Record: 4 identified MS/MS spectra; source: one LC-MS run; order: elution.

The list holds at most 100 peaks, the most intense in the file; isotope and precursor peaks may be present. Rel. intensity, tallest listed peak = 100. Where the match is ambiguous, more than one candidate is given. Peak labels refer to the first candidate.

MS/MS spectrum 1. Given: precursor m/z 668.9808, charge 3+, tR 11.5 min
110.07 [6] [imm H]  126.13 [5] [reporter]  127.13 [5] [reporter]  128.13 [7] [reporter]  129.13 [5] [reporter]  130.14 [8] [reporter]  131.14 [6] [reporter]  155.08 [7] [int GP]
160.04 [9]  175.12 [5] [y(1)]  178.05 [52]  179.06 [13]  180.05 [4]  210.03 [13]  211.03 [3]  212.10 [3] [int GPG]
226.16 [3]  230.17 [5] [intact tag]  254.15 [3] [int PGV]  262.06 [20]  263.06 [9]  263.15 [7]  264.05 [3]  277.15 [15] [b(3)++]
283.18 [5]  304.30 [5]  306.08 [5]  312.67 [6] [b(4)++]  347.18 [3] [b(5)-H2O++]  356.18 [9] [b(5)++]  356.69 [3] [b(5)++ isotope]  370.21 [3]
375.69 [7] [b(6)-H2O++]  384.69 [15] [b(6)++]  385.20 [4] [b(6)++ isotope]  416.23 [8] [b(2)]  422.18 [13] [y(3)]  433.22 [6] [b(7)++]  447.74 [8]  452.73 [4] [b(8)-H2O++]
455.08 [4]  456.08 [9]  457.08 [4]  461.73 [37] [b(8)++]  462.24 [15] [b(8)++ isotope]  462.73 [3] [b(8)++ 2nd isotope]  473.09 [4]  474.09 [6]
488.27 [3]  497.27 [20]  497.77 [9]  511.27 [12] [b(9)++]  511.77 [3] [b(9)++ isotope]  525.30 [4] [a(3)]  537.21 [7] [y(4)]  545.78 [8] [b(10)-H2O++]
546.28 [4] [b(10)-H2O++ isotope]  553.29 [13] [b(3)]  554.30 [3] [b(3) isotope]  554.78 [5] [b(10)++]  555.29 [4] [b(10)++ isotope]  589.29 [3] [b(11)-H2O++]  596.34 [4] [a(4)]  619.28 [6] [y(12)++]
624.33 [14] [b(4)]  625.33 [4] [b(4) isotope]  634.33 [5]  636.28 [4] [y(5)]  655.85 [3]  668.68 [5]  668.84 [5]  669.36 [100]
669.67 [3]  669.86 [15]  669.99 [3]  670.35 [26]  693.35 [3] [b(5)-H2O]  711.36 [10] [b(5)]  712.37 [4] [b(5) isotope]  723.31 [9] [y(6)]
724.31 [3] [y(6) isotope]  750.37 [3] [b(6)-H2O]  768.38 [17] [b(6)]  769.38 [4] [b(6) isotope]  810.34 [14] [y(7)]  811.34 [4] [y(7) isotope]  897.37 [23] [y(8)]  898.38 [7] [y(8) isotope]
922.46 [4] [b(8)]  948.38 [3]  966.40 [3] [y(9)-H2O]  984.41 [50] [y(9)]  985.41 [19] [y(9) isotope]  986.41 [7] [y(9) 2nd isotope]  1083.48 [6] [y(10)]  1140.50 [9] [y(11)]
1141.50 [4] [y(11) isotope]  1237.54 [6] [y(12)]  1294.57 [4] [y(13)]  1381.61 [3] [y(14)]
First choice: (+229.16)-GEHASGPGVSSSSVDC(+57.02)SR, 0.99
Modified residues: a TMT 6/10/11-plex tag on the N-terminus and carbamidomethylation on C16; Share of listed intensity explained: 57%; Backbone bonds with an ion: 15 of 17

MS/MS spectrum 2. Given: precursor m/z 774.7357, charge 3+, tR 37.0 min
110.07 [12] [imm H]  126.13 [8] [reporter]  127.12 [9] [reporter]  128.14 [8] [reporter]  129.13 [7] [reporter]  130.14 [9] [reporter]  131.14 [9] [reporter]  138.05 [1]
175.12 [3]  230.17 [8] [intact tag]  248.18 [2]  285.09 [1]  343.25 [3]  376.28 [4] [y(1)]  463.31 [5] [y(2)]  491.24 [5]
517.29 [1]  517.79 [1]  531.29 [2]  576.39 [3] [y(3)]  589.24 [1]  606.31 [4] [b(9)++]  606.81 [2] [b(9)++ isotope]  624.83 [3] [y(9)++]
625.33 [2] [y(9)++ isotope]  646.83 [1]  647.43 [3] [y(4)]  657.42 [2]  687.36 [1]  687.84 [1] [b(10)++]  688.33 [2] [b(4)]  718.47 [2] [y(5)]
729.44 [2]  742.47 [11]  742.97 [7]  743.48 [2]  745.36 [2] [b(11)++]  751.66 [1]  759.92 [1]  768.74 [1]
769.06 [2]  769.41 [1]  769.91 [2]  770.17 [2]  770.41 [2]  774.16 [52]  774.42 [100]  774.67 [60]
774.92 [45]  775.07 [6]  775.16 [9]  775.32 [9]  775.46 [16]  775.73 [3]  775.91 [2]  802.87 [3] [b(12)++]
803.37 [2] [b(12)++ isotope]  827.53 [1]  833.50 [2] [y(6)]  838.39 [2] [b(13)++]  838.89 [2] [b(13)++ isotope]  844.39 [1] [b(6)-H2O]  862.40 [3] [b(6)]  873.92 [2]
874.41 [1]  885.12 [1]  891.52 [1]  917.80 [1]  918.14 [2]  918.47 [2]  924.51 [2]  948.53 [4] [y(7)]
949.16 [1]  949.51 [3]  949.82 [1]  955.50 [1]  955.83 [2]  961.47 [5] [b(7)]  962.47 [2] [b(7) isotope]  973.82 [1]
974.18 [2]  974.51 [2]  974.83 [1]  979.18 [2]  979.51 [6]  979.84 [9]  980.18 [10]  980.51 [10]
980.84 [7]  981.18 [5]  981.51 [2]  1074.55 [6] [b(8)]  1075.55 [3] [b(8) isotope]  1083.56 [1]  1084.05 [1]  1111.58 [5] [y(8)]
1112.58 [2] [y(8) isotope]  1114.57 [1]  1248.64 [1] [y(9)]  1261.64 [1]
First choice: (+229.16)-DVEDSSVIHYDDAAISK(+229.16), 0.99
Modified residues: a TMT 6/10/11-plex tag on the N-terminus and a TMT 6/10/11-plex tag on K17; Share of listed intensity explained: 24%; Backbone bonds with an ion: 12 of 16

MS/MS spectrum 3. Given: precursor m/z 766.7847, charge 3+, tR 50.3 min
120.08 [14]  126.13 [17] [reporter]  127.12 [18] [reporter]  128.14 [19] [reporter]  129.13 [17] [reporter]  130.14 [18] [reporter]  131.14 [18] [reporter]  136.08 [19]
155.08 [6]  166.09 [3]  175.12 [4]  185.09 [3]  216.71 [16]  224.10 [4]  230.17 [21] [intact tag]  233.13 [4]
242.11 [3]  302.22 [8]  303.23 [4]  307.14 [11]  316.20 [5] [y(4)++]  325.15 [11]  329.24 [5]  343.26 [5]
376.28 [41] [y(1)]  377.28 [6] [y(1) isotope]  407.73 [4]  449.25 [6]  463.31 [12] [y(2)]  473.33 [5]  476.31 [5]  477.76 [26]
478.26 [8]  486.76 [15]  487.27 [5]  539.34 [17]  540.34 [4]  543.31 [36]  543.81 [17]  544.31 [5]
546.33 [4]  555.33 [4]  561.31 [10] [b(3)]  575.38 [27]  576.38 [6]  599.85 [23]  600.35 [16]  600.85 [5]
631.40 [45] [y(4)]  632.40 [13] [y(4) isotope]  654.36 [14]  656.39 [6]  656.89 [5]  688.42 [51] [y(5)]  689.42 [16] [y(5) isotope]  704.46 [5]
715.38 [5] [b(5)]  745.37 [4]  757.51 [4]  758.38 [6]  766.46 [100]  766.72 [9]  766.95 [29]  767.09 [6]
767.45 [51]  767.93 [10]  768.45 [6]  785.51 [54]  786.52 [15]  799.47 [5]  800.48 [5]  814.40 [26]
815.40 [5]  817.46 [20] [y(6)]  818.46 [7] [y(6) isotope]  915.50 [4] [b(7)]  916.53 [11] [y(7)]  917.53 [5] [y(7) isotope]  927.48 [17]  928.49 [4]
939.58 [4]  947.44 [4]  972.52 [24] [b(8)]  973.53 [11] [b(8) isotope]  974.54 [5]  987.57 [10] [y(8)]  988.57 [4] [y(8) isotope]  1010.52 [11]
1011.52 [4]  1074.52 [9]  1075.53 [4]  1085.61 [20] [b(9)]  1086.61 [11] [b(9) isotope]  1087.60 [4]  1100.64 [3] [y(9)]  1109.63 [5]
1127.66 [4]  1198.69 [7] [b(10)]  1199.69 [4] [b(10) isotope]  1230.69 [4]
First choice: (+229.16)-TTEPGVTGLILAVEGPASK(+229.16), 0.99
Modified residues: a TMT 6/10/11-plex tag on the N-terminus and a TMT 6/10/11-plex tag on K19; Share of listed intensity explained: 37%; Backbone bonds with an ion: 13 of 18

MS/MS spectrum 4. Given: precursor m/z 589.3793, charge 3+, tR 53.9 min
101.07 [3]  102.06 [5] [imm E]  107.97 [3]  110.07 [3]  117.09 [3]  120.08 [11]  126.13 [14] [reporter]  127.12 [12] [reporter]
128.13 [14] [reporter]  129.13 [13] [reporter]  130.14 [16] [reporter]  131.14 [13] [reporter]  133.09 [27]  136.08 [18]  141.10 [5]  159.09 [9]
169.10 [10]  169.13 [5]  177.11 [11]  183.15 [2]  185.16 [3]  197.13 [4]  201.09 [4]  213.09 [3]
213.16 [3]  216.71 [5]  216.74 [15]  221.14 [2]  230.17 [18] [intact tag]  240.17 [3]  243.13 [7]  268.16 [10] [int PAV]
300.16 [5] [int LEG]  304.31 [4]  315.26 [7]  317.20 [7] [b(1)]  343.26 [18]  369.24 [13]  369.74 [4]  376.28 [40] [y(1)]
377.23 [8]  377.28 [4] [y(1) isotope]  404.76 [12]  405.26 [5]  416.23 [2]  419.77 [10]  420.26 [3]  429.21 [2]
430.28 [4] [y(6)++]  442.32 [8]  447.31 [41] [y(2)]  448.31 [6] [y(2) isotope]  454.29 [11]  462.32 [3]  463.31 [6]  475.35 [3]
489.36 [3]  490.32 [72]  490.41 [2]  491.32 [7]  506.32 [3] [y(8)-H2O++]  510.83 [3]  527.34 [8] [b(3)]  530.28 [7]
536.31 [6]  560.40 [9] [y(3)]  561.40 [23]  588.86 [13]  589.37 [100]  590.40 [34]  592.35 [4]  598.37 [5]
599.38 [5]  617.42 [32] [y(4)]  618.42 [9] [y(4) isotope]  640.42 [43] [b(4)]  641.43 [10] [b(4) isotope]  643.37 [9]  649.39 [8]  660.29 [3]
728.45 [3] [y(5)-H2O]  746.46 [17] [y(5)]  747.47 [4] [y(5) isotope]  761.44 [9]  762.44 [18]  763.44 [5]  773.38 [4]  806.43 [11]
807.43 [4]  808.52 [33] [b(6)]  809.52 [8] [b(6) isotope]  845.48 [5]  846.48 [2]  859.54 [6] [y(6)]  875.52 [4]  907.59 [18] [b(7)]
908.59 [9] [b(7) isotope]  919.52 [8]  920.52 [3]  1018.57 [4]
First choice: (+229.16)-SPLLPAVLEGLAK(+229.16), 0.99
Modified residues: a TMT 6/10/11-plex tag on the N-terminus and a TMT 6/10/11-plex tag on K13; Share of listed intensity explained: 40%; Backbone bonds with an ion: 10 of 12

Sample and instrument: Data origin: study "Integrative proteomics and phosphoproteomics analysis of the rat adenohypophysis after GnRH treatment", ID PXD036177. The sample is from Rattus norvegicus. Recorded for this sample: material: adenohypophysis; multiplexed conditions: negative control and GnRH (gonadorelin) treated. Enzyme: trypsin. Instrument: Q Exactive HF, HCD.